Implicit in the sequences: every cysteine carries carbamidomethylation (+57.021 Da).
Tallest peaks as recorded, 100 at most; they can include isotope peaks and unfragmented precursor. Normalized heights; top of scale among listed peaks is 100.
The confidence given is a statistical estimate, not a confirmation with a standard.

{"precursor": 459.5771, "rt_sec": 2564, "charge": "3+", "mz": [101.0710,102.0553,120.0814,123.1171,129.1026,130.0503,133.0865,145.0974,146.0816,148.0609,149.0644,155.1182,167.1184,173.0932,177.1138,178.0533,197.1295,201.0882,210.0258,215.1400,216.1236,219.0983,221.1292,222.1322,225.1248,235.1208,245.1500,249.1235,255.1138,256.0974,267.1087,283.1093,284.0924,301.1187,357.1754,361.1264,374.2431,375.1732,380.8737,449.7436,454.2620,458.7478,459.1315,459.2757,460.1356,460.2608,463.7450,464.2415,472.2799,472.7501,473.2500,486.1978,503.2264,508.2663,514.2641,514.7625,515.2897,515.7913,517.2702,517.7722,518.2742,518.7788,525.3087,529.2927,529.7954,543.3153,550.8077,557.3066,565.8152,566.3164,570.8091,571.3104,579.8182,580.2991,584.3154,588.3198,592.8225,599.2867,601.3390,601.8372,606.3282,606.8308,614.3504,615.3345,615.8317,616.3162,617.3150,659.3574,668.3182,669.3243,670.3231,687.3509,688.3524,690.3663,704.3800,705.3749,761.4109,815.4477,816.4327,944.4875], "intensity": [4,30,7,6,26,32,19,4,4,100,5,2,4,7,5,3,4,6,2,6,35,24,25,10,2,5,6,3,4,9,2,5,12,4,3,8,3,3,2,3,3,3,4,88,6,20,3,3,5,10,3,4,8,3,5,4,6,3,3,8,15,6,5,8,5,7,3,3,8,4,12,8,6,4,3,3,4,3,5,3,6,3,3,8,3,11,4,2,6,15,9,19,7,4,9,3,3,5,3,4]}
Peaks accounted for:
| m/z | ion |
|---|---|
| 148.0609 | y_1 |
| 219.0983 | y_2 |
| 690.3663 | y_6 |
| 761.4109 | y_7 |
| 375.1732 | b_3 |
| 503.2264 | b_4 |
| 616.3162 | b_5 |
| 687.3509 | b_6 |
| 815.4477 | b_7 |
| 944.4875 | b_8 |
| 472.7501 | b_8²⁺ |
| 529.2927 | b_9²⁺ |
| 579.8182 | b_10²⁺ |
| 615.3345 | b_11²⁺ |
| 130.0503 | y_1-H2O |
| 201.0882 | y_2-H2O |
| 486.1978 | b_4-NH3 |
| 599.2867 | b_5-NH3 |
| 463.7450 | b_8-H2O²⁺ |
| 570.8091 | b_10-H2O²⁺ |
| 606.3282 | b_11-H2O²⁺ |
| 588.3198 | a_5 |
| 659.3574 | a_6 |
| 472.2799 | int. KELT |
| 101.0710 | immonium Q |
| 102.0553 | immonium E |
| 149.0644 | y_1+i |
| 473.2500 | b_8²⁺+i |
| 529.7954 | b_9²⁺+i |
| 571.3104 | b_10-H2O²⁺+i |
| 606.8308 | b_11-H2O²⁺+i |
| 615.8317 | b_11²⁺+i |
| 617.3150 | b_5+i |
| 688.3524 | b_6+i |
Call: KMDQLAKELTAE - confident, 99%
Modified residues: none
Mass error: +5.6 ppm
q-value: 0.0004
Source protein: Chromogranin-A (CHGA, P10645)
Residues: 344-355
Measured neutral mass: 1375.709 Da
Order taken from the database: K1-D3

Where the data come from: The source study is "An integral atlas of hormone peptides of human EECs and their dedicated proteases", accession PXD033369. Sample organism: Homo sapiens. Conditions of this sample: genotype: wild type. No digest: the peptides were measured without adding a protease. Instrument | Orbitrap Exploris 480.